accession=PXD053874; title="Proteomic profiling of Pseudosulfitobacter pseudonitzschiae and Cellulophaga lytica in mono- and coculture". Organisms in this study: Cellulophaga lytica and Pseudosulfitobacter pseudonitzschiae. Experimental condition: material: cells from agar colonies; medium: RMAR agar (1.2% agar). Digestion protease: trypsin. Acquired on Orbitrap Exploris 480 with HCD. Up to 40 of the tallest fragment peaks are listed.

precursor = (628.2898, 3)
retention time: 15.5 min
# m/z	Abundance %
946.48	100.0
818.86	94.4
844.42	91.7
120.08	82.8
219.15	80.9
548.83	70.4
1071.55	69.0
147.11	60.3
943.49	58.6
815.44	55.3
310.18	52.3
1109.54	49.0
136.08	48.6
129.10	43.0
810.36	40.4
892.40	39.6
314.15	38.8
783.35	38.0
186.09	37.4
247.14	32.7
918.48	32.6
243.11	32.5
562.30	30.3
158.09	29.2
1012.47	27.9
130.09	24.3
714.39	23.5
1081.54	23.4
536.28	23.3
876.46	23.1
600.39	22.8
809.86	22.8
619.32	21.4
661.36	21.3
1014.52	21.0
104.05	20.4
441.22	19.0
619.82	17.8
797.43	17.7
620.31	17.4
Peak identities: y15²⁺ 818.86; immonium F 120.08; a2 219.15; y1 147.11; y1-H2O 129.10; y7 810.36; y16²⁺ 892.40; y14²⁺ 783.35; b2 247.14; y9 1012.47; y1-NH3 130.09; y15-H2O²⁺ 809.86
First choice: VFASNQSHTTFGTDNEK
Match probability: 90%
Next best: none found
Modifications: none; Molecular formula: C80H119N23O30; Calculated monoisotopic mass: 1881.8493 Da; Precursor mass error: -0.9 ppm; Matched intensity: 35%; Cleavages seen: 6 of 16; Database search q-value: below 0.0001; Source protein: histidine kinase (Celly_3142, F0RE04); Taxon: Cellulophaga lytica; Observed mass: 1881.848 Da; Order not fixed by the main ion series: S4-H8, F11-E16